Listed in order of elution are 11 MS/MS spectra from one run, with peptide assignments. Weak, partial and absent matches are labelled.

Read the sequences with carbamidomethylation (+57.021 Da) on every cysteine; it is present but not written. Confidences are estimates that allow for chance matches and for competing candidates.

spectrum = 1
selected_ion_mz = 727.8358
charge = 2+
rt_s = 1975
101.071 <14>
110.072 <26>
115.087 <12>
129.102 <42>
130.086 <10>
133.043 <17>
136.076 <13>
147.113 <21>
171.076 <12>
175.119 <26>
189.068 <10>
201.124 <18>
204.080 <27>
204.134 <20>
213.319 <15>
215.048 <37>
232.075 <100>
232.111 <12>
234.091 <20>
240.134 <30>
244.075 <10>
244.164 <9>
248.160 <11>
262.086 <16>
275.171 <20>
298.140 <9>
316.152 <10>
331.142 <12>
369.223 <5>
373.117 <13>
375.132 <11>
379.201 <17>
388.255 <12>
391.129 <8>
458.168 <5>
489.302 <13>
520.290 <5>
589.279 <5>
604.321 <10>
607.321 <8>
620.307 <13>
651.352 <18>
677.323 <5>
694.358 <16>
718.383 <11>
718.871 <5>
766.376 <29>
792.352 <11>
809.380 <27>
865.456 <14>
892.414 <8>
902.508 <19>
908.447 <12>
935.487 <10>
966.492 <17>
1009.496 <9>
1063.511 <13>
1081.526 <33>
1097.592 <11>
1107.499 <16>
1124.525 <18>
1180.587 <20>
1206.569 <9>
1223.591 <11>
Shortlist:
1. ACVDTVDSGK(carb)MTK (90%)
Chemical formula: C57H99N17O23S2; Matched intensity: 39%; Protein: Isocitrate dehydrogenase [NADP] (DPMN_020982, A0A9D4NM55); Protein's organism: Dreissena polymorpha
Annotation: y1 = 147.113 | y2 = 248.160 | y3 = 379.201 | y5 = 607.321 | y6 = 694.358 | y7 = 809.380 | y8 = 908.447 | y9 = 1009.496 | y10 = 1124.525 | y11 = 1223.591 | b2 = 232.075 | b3 = 331.142 | y1-H2O = 129.102 | y1-NH3 = 130.086 | y6-NH3 = 677.323 | y7-NH3 = 792.352 | y10-NH3 = 1107.499 | y11-NH3 = 1206.569 | a2 = 204.080 | internal-CVD = 375.132 | C(cam) immonium = 133.043

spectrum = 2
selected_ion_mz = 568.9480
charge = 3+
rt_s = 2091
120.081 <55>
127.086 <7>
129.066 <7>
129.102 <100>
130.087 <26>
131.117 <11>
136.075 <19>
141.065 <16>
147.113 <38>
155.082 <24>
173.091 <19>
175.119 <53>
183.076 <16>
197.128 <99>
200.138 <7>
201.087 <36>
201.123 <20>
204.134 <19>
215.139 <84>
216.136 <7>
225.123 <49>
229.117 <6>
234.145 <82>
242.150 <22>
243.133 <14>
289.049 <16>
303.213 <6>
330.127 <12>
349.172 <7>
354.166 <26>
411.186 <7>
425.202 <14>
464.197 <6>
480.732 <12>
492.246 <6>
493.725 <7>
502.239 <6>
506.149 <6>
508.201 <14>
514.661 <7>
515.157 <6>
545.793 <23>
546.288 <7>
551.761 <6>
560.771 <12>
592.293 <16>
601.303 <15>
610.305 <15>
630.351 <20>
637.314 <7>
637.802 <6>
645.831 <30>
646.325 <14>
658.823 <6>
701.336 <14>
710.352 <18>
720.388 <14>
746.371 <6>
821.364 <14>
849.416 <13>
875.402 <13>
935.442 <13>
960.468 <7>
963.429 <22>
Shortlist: none found

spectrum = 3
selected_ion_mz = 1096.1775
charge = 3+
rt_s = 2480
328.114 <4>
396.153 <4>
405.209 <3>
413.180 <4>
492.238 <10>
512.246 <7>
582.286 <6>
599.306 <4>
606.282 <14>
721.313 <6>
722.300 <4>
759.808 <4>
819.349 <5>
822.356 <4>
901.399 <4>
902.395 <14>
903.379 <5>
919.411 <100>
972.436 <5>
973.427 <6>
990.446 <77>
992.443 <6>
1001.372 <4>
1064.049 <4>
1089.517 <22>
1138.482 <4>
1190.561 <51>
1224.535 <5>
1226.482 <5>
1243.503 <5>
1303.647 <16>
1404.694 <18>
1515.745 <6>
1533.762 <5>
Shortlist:
1. QIKDNPDDDN(deam)SPSNNVQTITVAPTDNSSGNK (40%)
2. QIKDN(deam)PDDDNSPSNNVQTITVAPTDNSSGNK (20%)
3. QIKDNPDDDNSPSNNVQTITVAPTDNSSGNK selected as M+1 (15%)
4. Q(deam)IKDNPDDDNSPSNNVQTITVAPTDNSSGNK (10%)
Deamidation and a 13C precursor both add about 1 Da.
Protein: Ras-related protein Rab-11A (DPMN_038394, A0A9D4MGM6); Protein's organism: Dreissena polymorpha
Annotation, assuming the first: y4 = 405.209 | y5 = 492.238 | y6 = 606.282 | y7 = 721.313 | y8 = 822.356 | y9 = 919.411 | y10 = 990.446 | y11 = 1089.517 | y12 = 1190.561 | y13 = 1303.647 | y14 = 1404.694 | b11 = 1243.503 | y9-H2O = 901.399 | y10-H2O = 972.436 | y10-NH3 = 973.427 | b5-NH3 = 582.286 | b11-NH3 = 1226.482 | internal-PDD = 328.114 | internal-PSNN = 413.180 | internal-PSNNV = 512.246

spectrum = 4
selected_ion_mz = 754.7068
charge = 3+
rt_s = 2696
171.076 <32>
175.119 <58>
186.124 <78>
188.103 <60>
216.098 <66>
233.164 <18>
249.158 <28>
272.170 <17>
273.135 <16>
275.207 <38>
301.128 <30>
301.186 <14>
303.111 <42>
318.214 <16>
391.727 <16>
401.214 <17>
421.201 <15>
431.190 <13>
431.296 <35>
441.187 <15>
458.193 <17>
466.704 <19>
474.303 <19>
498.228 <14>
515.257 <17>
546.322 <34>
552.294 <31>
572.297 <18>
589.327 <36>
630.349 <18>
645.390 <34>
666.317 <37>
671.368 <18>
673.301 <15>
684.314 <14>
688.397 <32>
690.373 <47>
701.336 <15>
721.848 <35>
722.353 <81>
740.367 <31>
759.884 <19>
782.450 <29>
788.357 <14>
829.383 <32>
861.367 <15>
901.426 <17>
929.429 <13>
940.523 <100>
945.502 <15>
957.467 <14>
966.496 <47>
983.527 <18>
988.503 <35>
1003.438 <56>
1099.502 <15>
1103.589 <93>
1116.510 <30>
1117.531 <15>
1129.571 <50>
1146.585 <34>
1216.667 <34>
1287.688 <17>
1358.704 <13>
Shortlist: unassigned

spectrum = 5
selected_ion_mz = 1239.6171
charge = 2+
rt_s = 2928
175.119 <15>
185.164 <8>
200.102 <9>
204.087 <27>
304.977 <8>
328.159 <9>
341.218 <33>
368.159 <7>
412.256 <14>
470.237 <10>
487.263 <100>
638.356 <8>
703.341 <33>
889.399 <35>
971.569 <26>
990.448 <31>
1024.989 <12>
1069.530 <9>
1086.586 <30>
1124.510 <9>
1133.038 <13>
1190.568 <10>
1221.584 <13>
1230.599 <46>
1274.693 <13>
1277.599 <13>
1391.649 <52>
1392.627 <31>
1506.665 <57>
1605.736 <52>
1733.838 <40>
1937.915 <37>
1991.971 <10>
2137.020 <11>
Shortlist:
1. VIQAQGFKVDNSSLTGESEPQSR selected as M+1 (99%)
Chemical formula: C104H169N31O39; Matched intensity: 84%
Annotation: y1 = 175.119 | y4 = 487.263 | y6 = 703.341 | y8 = 889.399 | y9 = 990.448 | y11 = 1190.568 | y12 = 1277.599 | y13 = 1391.649 | y14 = 1506.665 | y15 = 1605.736 | y16 = 1733.838 | y18 = 1937.915 | y20 = 2137.020 | y21^2 = 1133.038 | b3 = 341.218 | b4 = 412.256 | b9 = 971.569 | b10 = 1086.586 | y4-NH3 = 470.237 | y19-NH3^2 = 1024.989 | a2 = 185.164 | p-NH3^2 = 1230.599 | internal-QA = 200.102 | internal-QAQ = 328.159

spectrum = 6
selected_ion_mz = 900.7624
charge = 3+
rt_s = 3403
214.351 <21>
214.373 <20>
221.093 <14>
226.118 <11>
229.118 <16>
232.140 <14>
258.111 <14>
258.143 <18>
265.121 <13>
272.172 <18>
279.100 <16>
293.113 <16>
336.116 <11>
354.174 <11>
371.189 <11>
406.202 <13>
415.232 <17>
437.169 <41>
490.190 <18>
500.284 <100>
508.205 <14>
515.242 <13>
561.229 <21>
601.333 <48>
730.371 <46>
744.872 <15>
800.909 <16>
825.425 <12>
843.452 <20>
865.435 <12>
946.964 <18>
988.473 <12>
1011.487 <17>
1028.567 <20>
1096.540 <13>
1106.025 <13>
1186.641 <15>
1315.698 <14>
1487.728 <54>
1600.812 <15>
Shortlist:
1. TGYDAAVEYELGDEGTGKIETPQQK selected as M+1 (99%)
Chemical formula: C116H179N29O45; Matched intensity: 76%; Protein: B box-type domain-containing protein (DPMN_063208, A0A9D4CA30); Protein's organism: Dreissena polymorpha
Annotation: y4 = 500.284 | y5 = 601.333 | y6 = 730.371 | y7 = 843.452 | y9 = 1028.567 | y11 = 1186.641 | y12 = 1315.698 | y14 = 1487.728 | y15 = 1600.812 | y15^2 = 800.909 | y16^2 = 865.435 | y17^2 = 946.964 | y18^2 = 1011.487 | y20^2 = 1096.540 | b4 = 437.169 | b5 = 508.205 | y2-NH3 = 258.143 | b5-H2O = 490.190 | b6-H2O = 561.229 | internal-GY = 221.093 | internal-PQ = 226.118 | internal-VE = 229.118 | internal-DAA = 258.111 | internal-EY-CO = 265.121 | internal-YD = 279.100 | internal-EY = 293.113

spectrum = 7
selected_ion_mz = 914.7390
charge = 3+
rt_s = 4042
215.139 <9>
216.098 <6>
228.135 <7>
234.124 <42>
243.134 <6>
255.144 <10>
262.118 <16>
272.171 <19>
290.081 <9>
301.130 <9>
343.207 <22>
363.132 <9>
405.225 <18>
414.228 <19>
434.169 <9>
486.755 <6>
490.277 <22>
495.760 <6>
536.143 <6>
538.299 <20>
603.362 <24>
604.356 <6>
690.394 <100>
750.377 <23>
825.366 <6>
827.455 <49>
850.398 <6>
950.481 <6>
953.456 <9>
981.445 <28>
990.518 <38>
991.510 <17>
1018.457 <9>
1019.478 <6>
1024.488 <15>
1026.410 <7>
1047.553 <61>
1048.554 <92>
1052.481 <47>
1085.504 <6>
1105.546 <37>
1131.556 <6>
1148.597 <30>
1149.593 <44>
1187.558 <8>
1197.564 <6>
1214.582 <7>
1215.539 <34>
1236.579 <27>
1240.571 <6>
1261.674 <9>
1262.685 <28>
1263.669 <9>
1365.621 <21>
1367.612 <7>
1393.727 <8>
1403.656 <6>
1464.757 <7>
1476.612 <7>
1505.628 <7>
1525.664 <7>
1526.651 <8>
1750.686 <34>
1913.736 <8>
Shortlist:
1. NFYERDGVAYCEMDYHSLFAPR selected as M+2 (99%)
Chemical formula: C122H170N32O37S2; Matched intensity: 57%; Protein: LIM zinc-binding domain-containing protein (DPMN_008445, A0A9D4MW54); Protein's organism: Dreissena polymorpha
Annotation: y2 = 272.171 | y3 = 343.207 | y4 = 490.277 | y5 = 603.362 | y6 = 690.394 | y7 = 827.455 | y7^2 = 414.228 | y8 = 990.518 | y8^2 = 495.760 | y9 = 1105.546 | y10 = 1236.579 | y11 = 1365.621 | y12 = 1525.664 | b2 = 262.118 | b6 = 825.366 | b8 = 981.445 | b9 = 1052.481 | b10 = 1215.539 | b14 = 1750.686 | b15 = 1913.736 | y2-NH3 = 255.144 | y7-H2O^2 = 405.225 | y8-H2O^2 = 486.755 | a2 = 234.124 | a9 = 1024.488 | internal-GVA = 228.135 | internal-CE = 290.081 | internal-YH = 301.130

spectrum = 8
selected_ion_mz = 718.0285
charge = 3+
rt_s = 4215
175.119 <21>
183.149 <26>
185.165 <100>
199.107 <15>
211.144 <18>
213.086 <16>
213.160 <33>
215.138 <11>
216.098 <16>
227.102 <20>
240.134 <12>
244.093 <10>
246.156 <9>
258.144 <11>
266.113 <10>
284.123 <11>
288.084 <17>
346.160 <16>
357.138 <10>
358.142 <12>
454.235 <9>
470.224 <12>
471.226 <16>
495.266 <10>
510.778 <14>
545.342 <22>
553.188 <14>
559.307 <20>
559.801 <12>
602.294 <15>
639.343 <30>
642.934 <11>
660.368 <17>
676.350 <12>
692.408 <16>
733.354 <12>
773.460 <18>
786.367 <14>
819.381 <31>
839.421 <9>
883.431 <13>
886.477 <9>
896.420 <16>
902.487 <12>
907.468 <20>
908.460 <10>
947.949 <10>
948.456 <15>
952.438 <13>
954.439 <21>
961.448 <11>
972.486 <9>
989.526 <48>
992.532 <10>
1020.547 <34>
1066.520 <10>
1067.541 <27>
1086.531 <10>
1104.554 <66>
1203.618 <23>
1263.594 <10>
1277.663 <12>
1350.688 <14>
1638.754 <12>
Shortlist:
1. HLLREEELPPFISEDPET selected as M+1 (60%)
Annotation: y3 = 346.160 | b7 = 907.468 | b7^2 = 454.235 | b8 = 1020.547 | b8^2 = 510.778 | b9^2 = 559.307

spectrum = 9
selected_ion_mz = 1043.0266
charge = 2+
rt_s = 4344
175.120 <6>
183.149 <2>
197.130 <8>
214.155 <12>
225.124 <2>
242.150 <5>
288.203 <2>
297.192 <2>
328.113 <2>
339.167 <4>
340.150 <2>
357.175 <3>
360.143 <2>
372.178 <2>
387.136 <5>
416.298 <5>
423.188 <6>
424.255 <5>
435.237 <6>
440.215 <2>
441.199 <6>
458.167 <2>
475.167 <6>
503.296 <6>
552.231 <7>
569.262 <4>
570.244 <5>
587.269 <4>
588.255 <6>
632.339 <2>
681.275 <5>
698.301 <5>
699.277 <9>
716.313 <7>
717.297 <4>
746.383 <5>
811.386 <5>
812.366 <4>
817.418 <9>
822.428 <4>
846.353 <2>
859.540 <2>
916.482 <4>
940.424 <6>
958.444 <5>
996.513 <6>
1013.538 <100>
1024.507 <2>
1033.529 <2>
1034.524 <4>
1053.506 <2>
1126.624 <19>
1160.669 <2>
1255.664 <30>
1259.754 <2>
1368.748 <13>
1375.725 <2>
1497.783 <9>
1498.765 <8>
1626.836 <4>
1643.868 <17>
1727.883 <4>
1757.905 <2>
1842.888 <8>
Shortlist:
1. QIDTEEIEIPVANESQRL selected as M+1 (99%)
Chemical formula: C88H146N24O34; Matched intensity: 75%
Annotation: y2 = 288.203 | y4 = 503.296 | y5 = 632.339 | y6 = 746.383 | y7 = 817.418 | y8 = 916.482 | y9 = 1013.538 | y10 = 1126.624 | y11 = 1255.664 | y12 = 1368.748 | y13 = 1497.783 | y14 = 1626.836 | y15 = 1727.883 | y16 = 1842.888 | b2 = 242.150 | b3 = 357.175 | b5 = 587.269 | b6 = 716.313 | b8 = 958.444 | y9-NH3 = 996.513 | b2-NH3 = 225.124 | b3-H2O = 339.167 | b3-NH3 = 340.150 | b4-H2O = 440.215 | b4-NH3 = 441.199 | b5-H2O = 569.262 | b5-NH3 = 570.244 | b6-H2O = 698.301 | b6-NH3 = 699.277 | b7-H2O = 811.386 | b7-NH3 = 812.366 | b8-H2O = 940.424 | b9-H2O = 1053.506 | a2 = 214.155 | p-H2O^2 = 1033.529 | internal-PV = 197.130 | internal-TEE = 360.143 | internal-EEI = 372.178 | internal-DTEE = 475.167

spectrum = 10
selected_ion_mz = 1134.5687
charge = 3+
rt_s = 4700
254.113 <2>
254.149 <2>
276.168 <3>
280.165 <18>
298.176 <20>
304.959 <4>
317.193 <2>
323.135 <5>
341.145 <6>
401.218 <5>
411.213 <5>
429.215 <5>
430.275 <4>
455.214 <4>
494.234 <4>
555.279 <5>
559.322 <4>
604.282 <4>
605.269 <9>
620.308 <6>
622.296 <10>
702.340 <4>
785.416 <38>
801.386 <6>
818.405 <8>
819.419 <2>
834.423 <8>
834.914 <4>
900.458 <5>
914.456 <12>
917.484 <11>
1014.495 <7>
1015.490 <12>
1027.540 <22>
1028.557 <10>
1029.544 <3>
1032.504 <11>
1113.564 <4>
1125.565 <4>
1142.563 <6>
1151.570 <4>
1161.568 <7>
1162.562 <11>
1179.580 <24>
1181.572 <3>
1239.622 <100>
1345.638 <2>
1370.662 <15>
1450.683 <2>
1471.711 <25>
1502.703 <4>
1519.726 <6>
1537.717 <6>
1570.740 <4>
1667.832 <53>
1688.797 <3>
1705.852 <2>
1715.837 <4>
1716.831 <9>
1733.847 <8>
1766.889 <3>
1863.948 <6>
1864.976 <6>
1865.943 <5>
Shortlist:
1. QLHDQPVVDFPSSSPVPVTMPDLEPEEIAAR selected as M+1 (99%)
Chemical formula: C150H234N38O50S; Matched intensity: 86%
Annotation: y3 = 317.193 | y4 = 430.275 | y5 = 559.322 | y5^2 = 280.165 | y7 = 785.416 | y8 = 914.456 | y9 = 1027.540 | y10 = 1142.563 | y11 = 1239.622 | y11^2 = 620.308 | y12 = 1370.662 | y13 = 1471.711 | y15 = 1667.832 | y15^2 = 834.423 | y16 = 1766.889 | y17 = 1863.948 | b4 = 494.234 | b5 = 622.296 | b7 = 818.405 | b8 = 917.484 | b9 = 1032.504 | b10 = 1179.580 | b13 = 1450.683 | b14 = 1537.717 | b16 = 1733.847 | b5-H2O = 604.282 | b5-NH3 = 605.269 | b7-NH3 = 801.386 | b8-NH3 = 900.458 | b9-H2O = 1014.495 | b9-NH3 = 1015.490 | b10-H2O = 1161.568 | b10-NH3 = 1162.562 | b12-H2O = 1345.638 | b14-H2O = 1519.726 | b16-H2O = 1715.837 | b16-NH3 = 1716.831 | a16 = 1705.852 | internal-PVT = 298.176 | internal-DQP = 341.145 | internal-PVTM = 429.215 | internal-PDLE = 455.214 | internal-PSSSPV = 555.279

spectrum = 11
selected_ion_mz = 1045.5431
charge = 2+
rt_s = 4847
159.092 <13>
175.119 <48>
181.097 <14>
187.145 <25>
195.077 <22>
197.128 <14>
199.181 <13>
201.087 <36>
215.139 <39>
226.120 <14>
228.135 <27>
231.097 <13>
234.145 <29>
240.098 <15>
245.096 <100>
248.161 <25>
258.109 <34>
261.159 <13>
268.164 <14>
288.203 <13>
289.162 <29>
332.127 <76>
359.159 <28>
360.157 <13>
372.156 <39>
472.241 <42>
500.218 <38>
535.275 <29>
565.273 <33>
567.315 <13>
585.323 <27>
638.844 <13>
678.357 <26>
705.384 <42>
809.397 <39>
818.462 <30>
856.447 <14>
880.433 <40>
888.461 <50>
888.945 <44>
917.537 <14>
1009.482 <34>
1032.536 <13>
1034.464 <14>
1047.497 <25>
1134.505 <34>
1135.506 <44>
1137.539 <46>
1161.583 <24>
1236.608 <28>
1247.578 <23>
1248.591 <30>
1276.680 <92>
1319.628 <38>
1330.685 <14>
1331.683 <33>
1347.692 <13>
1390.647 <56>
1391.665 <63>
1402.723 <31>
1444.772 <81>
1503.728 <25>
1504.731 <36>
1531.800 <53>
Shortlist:
1. EAIPM(ox)SPAPFDVLGLTAESK selected as M+1 (90%)
Chemical formula: C93H149N21O31S; Matched intensity: 32%; Protein: Uncharacterized protein (DPMN_163609, A0A9D4EU95); Protein's organism: Dreissena polymorpha
Annotation: y2 = 234.145 | y5 = 535.275 | y7 = 705.384 | y8 = 818.462 | y9 = 917.537 | y12 = 1276.680 | y12^2 = 638.844 | y14 = 1444.772 | y15 = 1531.800 | y17^2 = 888.461 | b2 = 201.087 | y13-NH3 = 1330.685 | y17-CH4SO^2 = 856.447 | internal-PM(ox)S = 332.127 | internal-PFD = 360.157 | internal-PM(ox)SPA = 500.218 | y13-NH3 13C = 1331.683

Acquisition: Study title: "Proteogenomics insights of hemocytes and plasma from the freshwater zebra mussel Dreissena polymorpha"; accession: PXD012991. The sample analysed here came from Dreissena polymorpha. Proteins run briefly into SDS-PAGE, excised as a single band, trypsin digested; peptides analysed by LC-MS/MS on a Q Exactive HF. The digestion used trypsin.